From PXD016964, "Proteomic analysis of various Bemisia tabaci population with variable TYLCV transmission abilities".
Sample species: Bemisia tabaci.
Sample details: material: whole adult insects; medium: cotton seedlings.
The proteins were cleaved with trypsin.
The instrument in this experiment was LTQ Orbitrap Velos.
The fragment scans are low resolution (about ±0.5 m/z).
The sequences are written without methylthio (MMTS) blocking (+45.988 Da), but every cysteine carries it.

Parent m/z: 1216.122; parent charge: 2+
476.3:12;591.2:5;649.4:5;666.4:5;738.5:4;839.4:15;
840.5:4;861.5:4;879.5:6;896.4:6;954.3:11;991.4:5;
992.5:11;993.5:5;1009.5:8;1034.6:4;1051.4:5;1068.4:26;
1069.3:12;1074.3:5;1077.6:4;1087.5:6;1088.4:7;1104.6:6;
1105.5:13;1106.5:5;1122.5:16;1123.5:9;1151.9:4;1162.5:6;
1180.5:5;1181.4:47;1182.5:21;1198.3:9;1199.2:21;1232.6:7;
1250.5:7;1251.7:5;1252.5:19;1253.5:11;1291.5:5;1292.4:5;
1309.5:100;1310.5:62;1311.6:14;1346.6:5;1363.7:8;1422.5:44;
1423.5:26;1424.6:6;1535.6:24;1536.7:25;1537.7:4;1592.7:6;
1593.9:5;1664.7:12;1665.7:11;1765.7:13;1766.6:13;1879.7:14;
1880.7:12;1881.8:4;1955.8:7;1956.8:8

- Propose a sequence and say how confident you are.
  1) APVNGLNTELLGALNDTFDSLEK, almost certain

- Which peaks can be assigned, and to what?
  {"y4": 476.3, "y5": 591.2, "b7": 666.4, "y7": 839.4, "y7 isotope": 840.5, "b9": 896.4, "y8": 954.3, "b10-H2O": 991.4, "b10-NH3": 992.5, "b10-NH3 isotope": 993.5, "b10": 1009.5, "y9-NH3": 1051.4, "y9": 1068.4, "y9 isotope": 1069.3, "b11-H2O": 1104.6, "b11-NH3": 1105.5, "b11-NH3 isotope": 1106.5, "b11": 1122.5, "b11 isotope": 1123.5, "b12-NH3": 1162.5, "y22²⁺": 1180.5, "y10": 1181.4, "y10 isotope": 1182.5, "b13-H2O": 1232.6, "b13": 1250.5, "b13 isotope": 1251.7, "y11": 1252.5, "y11 isotope": 1253.5, "y12-H2O": 1291.5, "y12": 1309.5, "y12 isotope": 1310.5, "b14-NH3": 1346.6, "b14": 1363.7, "y13": 1422.5, "y13 isotope": 1423.5, "y14": 1535.6, "y14 isotope": 1536.7, "b16": 1592.7, "b16 isotope": 1593.9, "y15": 1664.7, "y15 isotope": 1665.7, "y16": 1765.7, "y16 isotope": 1766.6, "y17": 1879.7, "y17 isotope": 1880.7, "b19": 1955.8, "b19 isotope": 1956.8}

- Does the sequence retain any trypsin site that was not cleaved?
  None were missed.